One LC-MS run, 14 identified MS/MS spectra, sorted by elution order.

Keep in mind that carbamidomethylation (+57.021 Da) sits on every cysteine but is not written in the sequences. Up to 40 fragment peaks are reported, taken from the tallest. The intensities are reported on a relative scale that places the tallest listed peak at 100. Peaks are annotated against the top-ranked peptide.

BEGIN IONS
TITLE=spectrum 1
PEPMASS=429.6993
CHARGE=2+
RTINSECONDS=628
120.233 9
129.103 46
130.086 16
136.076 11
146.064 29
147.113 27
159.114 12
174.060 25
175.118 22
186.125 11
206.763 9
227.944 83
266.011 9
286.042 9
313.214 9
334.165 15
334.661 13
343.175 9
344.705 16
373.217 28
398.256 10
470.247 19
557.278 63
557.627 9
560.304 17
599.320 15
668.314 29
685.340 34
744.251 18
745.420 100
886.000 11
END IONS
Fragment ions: 175.118 (y1 +R); 470.247 (y4 +SAH); 557.278 (y5 +S); 685.340 (y6 +Q); 343.175 (y6^2); 174.060 (b1 +(ac)-M); 668.314 (y6-17); 334.165 (y6-18^2); 334.661 (y6-17^2); 146.064 (a1)
Interpretation: (ac)-MQSSAHR, 98%

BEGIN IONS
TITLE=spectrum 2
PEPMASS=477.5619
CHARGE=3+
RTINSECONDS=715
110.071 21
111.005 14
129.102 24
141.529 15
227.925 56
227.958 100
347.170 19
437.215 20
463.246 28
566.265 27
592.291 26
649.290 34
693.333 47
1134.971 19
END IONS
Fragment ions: 463.246 (y3 +CRK); 592.291 (y4 +E); 693.333 (y5 +T); 347.170 (y5^2); 437.215 (b4); 566.265 (b5 +E); 129.102 (y1-18); 649.290 (b6-18); 110.071 (H immonium)
Interpretation: HGIEETATECRK, 90%

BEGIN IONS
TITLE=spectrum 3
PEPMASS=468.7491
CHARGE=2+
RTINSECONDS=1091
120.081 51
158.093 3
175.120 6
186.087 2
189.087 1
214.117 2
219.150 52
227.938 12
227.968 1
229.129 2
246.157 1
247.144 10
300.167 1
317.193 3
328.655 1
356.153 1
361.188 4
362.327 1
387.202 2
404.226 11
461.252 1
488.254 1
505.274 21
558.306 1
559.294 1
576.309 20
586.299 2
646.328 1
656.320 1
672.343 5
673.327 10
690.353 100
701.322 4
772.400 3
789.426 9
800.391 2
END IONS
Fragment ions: 175.120 (y1 +R); 246.157 (y2 +A); 317.193 (y3 +A); 404.226 (y4 +S); 505.274 (y5 +T); 576.309 (y6 +A); 690.353 (y7 +N); 789.426 (y8 +V); 247.144 (b2 +FV); 361.188 (b3 +N); 158.093 (y1-17); 300.167 (y3-17); 387.202 (y4-17); 558.306 (y6-18); 672.343 (y7-18); 772.400 (y8-17); 673.327 (b7-18); 219.150 (a2); 186.087 (int. NA); 189.087 (int. TS); 214.117 (int. VN); 120.081 (F immonium)
Interpretation: FVNATSAAR, 99%

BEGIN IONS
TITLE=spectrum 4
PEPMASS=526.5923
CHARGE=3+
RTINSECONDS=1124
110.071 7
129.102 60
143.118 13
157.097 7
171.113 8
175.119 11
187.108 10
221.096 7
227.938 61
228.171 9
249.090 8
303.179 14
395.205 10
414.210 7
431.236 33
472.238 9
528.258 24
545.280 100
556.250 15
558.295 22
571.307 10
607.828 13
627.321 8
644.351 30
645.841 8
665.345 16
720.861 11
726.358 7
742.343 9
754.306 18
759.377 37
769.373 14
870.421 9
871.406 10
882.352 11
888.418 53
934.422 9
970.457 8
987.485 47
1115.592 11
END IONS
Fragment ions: 175.119 (y1 +R); 303.179 (y2 +Q); 431.236 (y3 +Q); 545.280 (y4 +N); 644.351 (y5 +V); 759.377 (y6 +D); 888.418 (y7 +E); 987.485 (y8 +V); 1115.592 (y9 +K); 558.295 (y9^2); 607.828 (y10^2 +V); 665.345 (y11^2 +D); 249.090 (b2 +M(ox)T); 934.422 (b8); 414.210 (y3-17); 528.258 (y4-17); 627.321 (y5-17); 742.343 (y6-17); 970.457 (y8-17); 870.421 (b8-64); 221.096 (a2); 228.171 (int. VK); 472.238 (int. KVED)
Interpretation: M(ox)TDVKVEDVNQQR, 99%

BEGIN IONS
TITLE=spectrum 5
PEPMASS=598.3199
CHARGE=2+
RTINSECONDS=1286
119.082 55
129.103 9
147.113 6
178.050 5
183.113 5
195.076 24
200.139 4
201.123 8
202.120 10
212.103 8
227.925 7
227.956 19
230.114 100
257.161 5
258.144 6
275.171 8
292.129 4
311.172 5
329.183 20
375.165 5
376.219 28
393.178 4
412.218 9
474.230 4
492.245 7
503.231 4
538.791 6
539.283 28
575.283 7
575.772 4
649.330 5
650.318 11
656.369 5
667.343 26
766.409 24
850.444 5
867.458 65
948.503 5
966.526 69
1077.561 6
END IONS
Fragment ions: 147.113 (y1 +K); 275.171 (y2 +Q); 376.219 (y3 +T); 539.283 (y4 +Y); 667.343 (y5 +Q); 766.409 (y6 +V); 867.458 (y7 +T); 966.526 (y8 +V); 230.114 (b2 +TQ); 329.183 (b3 +V); 129.103 (y1-18); 257.161 (y2-18); 258.144 (y2-17); 649.330 (y5-18); 650.318 (y5-17); 1077.561 (y9-17); 538.791 (y9-18^2); 212.103 (b2-18); 311.172 (b3-18); 412.218 (b4-18); 202.120 (a2); 183.113 (int. VT-18); 201.123 (int. VT); 292.129 (int. QY); 375.165 (int. QYT-18); 393.178 (int. QYT); 492.245 (int. TVQY)
Interpretation: TQVTVQYTQK, 99%

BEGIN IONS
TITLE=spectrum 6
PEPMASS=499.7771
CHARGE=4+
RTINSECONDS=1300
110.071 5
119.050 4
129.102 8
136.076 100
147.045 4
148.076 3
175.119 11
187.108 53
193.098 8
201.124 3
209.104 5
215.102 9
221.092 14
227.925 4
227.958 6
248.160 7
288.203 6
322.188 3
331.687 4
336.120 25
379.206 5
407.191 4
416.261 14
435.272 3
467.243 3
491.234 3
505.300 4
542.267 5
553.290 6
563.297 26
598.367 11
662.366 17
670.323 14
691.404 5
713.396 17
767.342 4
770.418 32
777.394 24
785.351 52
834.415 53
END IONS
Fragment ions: 248.160 (y2 +TK); 505.300 (y4 +KE); 691.404 (y6 +SV); 209.104 (b2 +HA); 322.188 (b3 +L); 435.272 (b4 +L); 553.290 (b10^2); 129.102 (y1-18); 110.071 (H immonium)
Interpretation: HALLKQGQDNLSSVKETK, 90%
Likely interfering peptide: YGDVM(ox)QIR (2+), giving 175.119 (y1); 221.092 (b2); 288.203 (y2); 336.120 (b3); 416.261 (y3); 563.297 (y4); 662.366 (y5); 777.394 (y6); 834.415 (y7)

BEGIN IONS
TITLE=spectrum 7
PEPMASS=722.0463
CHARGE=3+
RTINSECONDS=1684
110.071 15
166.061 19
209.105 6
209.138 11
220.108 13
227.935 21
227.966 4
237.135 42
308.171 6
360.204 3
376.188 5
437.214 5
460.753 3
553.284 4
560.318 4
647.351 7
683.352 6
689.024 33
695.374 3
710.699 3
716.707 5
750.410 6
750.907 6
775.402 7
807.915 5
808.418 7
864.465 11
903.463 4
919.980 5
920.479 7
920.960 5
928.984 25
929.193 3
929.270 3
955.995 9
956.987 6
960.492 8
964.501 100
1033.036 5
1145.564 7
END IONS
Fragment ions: 360.204 (y3 +ANR); 560.318 (y5 +SL); 647.351 (y6 +S); 775.402 (y7 +Q); 903.463 (y8 +Q); 960.492 (y9 +G); 1145.564 (y11 +GQ); 750.410 (y14^2 +RVV); 807.915 (y15^2 +D); 864.465 (y16^2 +I); 928.984 (y17^2 +E); 964.501 (y18^2 +A); 1033.036 (y19^2 +H); 689.024 (y19^3); 237.135 (b2 +VH); 308.171 (b3 +A); 437.214 (b4 +E); 920.479 (b8); 460.753 (b8^2); 695.374 (b13^2); 919.980 (y17-18^2); 955.995 (y18-17^2); 209.138 (a2); 209.105 (int. HA); 110.071 (H immonium); 750.907 (y14^2 13C); 808.418 (y15^2 13C)
Interpretation: VHAEIDRVVGQGQQSSLANR, 99%

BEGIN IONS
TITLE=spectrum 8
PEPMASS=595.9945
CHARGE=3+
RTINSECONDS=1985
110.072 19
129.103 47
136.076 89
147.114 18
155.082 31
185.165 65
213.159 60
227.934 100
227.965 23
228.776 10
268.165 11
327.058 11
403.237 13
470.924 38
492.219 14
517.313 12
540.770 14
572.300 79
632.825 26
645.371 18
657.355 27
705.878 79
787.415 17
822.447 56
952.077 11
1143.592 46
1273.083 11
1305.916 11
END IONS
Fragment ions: 147.114 (y1 +K); 822.447 (y7); 1143.592 (y10 +PSH); 572.300 (y10^2); 657.355 (y12^2 +GL); 705.878 (y13^2 +P); 470.924 (y13^3); 787.415 (y14^2 +Y); 213.159 (b2 +VL); 129.103 (y1-18); 185.165 (a2); 155.082 (int. PG); 268.165 (int. PGL); 492.219 (int. PQHE); 110.072 (H immonium); 136.076 (Y immonium)
Interpretation: VLYPGLPSHPQHELAK, 90%

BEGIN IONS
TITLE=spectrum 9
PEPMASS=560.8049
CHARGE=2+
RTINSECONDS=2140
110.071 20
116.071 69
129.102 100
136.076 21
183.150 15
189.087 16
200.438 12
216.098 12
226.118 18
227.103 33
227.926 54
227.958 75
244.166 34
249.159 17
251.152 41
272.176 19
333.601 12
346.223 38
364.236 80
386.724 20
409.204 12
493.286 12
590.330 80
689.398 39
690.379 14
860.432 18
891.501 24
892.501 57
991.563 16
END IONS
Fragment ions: 116.071 (y1 +P); 251.152 (b2 +HL); 364.236 (b3 +I); 590.330 (b5 +PE); 689.398 (b6 +V); 226.118 (y2-18); 227.103 (y2-17); 346.223 (b3-18); 386.724 (b7-18^2); 189.087 (int. TS); 216.098 (int. SQ); 110.071 (H immonium)
Interpretation: HLIPEVTSQP, 99%

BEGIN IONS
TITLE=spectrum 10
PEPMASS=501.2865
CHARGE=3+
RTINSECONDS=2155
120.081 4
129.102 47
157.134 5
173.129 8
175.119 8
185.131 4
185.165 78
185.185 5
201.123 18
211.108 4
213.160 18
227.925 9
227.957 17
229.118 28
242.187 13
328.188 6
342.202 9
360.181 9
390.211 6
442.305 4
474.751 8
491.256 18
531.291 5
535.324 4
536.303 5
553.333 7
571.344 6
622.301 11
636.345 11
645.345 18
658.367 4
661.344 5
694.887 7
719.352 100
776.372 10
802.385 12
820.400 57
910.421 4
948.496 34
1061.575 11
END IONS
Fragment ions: 175.119 (y1 +R); 390.211 (y3 +SQ); 491.256 (y4 +T); 622.301 (y5 +M); 719.352 (y6 +P); 360.181 (y6^2); 820.400 (y7 +T); 948.496 (y8 +K); 474.751 (y8^2); 1061.575 (y9 +I); 531.291 (y9^2); 645.345 (y11^2 +EV); 694.887 (y12^2 +V); 213.160 (b2 +LV); 342.202 (b3 +E); 802.385 (y7-18); 636.345 (y11-18^2); 185.165 (a2); 201.123 (int. VE-28); 211.108 (int. VE-18); 229.118 (int. VE); 242.187 (int. IK); 328.188 (int. VEV); 442.305 (int. VIKT)
Interpretation: LVEVIKTPMTSQR, 99%

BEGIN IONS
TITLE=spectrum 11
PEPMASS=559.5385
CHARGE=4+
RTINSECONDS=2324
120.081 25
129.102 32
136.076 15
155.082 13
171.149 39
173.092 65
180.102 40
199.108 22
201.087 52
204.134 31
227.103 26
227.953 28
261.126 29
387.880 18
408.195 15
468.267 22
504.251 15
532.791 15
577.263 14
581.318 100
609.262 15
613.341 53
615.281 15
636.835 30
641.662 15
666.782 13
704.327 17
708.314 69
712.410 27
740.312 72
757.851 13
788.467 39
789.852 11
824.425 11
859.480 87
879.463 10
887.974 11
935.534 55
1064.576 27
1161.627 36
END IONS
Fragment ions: 204.134 (y2 +GK); 788.467 (y7); 935.534 (y8 +F); 468.267 (y8^2); 1064.576 (y9 +E); 532.791 (y9^2); 1161.627 (y10 +P); 581.318 (y10^2); 387.880 (y10^3); 887.974 (y15^2); 201.087 (b2 +AE); 704.327 (b6); 129.102 (y1-18); 636.835 (y11-18^2); 879.463 (y15-17^2); 173.092 (a2); 199.108 (int. EP-28); 227.103 (int. EP); 504.251 (int. IM(ox)KD); 120.081 (F immonium)
Interpretation: AEIM(ox)KDLQEPEFSVRIEGK, 90%
Likely interfering peptide: IM(ox)FVGGPNIR (2+), giving 261.126 (b2); 408.195 (b3); 613.341 (y6); 712.410 (y7); 859.480 (y8)

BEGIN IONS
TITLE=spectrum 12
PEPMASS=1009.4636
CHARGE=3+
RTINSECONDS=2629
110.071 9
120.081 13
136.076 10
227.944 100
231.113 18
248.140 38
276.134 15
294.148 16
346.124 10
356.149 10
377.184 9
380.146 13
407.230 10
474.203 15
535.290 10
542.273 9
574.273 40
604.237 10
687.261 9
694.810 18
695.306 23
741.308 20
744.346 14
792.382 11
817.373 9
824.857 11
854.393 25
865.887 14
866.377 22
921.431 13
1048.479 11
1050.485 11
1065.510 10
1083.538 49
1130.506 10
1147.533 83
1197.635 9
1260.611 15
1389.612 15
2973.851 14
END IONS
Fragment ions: 294.148 (y2 +M(ox)K); 407.230 (y3 +I); 535.290 (y4 +Q); 792.382 (y6 +EQ); 921.431 (y7 +E); 1050.485 (y8 +E); 1147.533 (y9 +P); 574.273 (y9^2); 1260.611 (y10 +L); 276.134 (b2 +QF); 377.184 (b3 +T); 1130.506 (y9-17); 542.273 (y9-64^2); 474.203 (b4-18); 604.237 (b5-17); 1065.510 (b9-18); 1389.612 (b12-17); 694.810 (b12-18^2); 695.306 (b12-17^2); 744.346 (b13-18^2); 824.857 (b14-17^2); 248.140 (a2); 346.124 (int. TDE); 741.308 (int. PEEEQQ); 110.071 (H immonium); 120.081 (F immonium)
Interpretation: QFTDETFTIHADVCTLPEEEQQIM(ox)K, 90%

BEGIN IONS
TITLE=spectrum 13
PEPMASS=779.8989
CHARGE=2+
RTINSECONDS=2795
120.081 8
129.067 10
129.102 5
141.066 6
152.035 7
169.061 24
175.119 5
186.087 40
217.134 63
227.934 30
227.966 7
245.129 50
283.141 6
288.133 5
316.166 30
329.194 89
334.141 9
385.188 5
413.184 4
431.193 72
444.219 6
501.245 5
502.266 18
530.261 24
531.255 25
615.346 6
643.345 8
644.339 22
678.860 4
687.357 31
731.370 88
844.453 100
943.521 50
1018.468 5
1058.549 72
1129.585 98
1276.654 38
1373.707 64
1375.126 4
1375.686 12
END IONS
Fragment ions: 175.119 (y1 +R); 329.194 (y3 +GP); 444.219 (y4 +D); 531.255 (y5 +S); 644.339 (y6 +L); 731.370 (y7 +S); 844.453 (y8 +L); 943.521 (y9 +V); 1058.549 (y10 +D); 1129.585 (y11 +A); 1276.654 (y12 +F); 1373.707 (y13 +P); 687.357 (y13^2); 186.087 (b2 +GQ); 283.141 (b3 +P); 501.245 (b5 +FA); 169.061 (b2-17); 413.184 (b4-17); 217.134 (int. PF-28); 245.129 (int. PF); 316.166 (int. PFA); 334.141 (int. FAD); 431.193 (int. PFAD); 530.261 (int. PFADV); 643.345 (int. PFADVL); 120.081 (F immonium)
Interpretation: GQPFADVLSLSDGPR, 99%

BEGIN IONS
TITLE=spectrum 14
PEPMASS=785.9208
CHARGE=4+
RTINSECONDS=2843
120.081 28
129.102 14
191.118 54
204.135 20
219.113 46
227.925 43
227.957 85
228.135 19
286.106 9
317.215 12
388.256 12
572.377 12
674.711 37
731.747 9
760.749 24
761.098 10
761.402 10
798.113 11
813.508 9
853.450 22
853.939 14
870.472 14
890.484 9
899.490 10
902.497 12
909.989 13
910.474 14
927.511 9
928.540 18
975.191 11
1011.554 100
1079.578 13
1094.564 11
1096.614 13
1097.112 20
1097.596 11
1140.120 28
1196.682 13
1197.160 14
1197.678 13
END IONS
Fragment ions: 204.135 (y2 +GK); 317.215 (y3 +I); 388.256 (y4 +A); 572.377 (y6 +AL); 813.508 (y8 +QL); 928.540 (y9 +D); 927.511 (y18^2); 1011.554 (y20^2 +PA); 674.711 (y20^3); 1096.614 (y22^2 +GL); 1140.120 (y23^2 +S); 1196.682 (y24^2 +L); 798.113 (y24^3); 219.113 (b2 +AF); 129.102 (y1-18); 890.484 (y17-17^2); 191.118 (a2); 228.135 (int. LN); 120.081 (F immonium); 1097.112 (y22^2 13C)
Interpretation: AFLNSSELSGLPAGPDRDGSLKDQLALAIGK, 90%

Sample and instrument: Organisms in this study: Mus musculus and Heterocephalus glaber. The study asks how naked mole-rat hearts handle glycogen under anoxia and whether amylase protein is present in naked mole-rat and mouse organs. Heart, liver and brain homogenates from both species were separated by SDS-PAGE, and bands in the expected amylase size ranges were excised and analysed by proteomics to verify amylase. Sample conditions: extract: in-gel tryptic digest. Cleaved with trypsin. Tandem mass spectra were obtained on Orbitrap Exploris 480 by means of HCD fragmentation.